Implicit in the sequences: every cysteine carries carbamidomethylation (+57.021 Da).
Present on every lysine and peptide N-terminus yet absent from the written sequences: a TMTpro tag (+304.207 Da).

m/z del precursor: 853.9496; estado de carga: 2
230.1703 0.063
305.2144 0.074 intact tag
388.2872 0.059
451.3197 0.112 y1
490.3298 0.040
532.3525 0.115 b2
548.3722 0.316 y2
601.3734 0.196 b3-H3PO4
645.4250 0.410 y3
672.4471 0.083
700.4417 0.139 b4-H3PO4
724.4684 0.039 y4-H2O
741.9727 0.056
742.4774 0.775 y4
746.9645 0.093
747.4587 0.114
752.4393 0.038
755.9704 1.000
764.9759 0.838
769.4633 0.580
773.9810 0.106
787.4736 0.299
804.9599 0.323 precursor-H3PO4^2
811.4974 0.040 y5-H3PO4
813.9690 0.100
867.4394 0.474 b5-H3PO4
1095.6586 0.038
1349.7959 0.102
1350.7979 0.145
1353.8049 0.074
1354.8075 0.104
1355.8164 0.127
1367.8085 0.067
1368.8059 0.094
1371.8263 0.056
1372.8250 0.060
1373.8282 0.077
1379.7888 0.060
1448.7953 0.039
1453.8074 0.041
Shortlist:
1) ARS[+79.9663]VS[+79.9663]PPPK 99%
Modified residues: phosphorylation on S3 and phosphorylation on S5
Formula: C57[13C]14H123N15[15N]4O24P2
Explained intensity: 40%
Cleavages seen: 5 of 8
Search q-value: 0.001

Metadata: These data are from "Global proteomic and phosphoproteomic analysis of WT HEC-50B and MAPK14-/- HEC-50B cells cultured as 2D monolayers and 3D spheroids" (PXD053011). Origin (species): Homo sapiens. Experimental condition: strain: HEC-50B; material: cells; time: 12 days culture; extract: phosphopeptides (Fe-NTA enrichment); mixed conditions: wild type and MAPK14 knockout, 2D monolayer and 3D spheroid; fraction: 1. Digestion protease: trypsin. Mass spectrometer: Orbitrap Exploris 480. Fragmentation method: HCD.